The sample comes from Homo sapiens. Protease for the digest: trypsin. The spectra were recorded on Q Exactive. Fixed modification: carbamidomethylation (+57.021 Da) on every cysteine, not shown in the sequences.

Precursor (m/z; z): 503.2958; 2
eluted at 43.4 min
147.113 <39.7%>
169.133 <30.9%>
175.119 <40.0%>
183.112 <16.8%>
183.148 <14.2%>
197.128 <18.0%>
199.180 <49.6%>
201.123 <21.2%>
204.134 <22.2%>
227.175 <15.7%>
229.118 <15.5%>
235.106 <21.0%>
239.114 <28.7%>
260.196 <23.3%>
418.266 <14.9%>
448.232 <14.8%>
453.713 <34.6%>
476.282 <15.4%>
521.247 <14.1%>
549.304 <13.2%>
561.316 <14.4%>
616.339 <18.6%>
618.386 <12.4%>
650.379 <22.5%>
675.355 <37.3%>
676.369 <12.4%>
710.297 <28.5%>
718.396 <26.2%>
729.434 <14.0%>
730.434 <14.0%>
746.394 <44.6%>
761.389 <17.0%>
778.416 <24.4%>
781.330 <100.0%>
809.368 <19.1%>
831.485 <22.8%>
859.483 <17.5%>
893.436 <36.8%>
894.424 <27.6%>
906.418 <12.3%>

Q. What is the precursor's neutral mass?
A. 1004.577 Da = 2 × (m/z − 1.00728).

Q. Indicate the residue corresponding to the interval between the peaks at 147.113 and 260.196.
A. Measured gap 113.083 versus residue mass 113.084: a match to leucine or isoleucine (L/I).

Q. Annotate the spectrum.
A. 147.113 is y1+; 260.196 is y2+; 448.232 is b4+; 561.316 is b5+; 675.355 is b6+; 746.394 is b7+; 859.483 is b8+; 718.396 is a7+; 831.485 is a8+

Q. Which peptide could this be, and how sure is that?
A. RGAYLNALK (secure, 99%)

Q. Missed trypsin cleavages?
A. 1 skipped, after R1.

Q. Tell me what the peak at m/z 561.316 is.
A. m/z 561.316 = b5+; the first 5 residues (RGAYL), charge 1+.

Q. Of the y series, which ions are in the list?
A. y1 and y2.

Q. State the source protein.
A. Ubiquitin carboxyl-terminal hydrolase 9X (USP9X, Q93008), residues 1145 to 1153 (not unique: other genes encoding it, 1).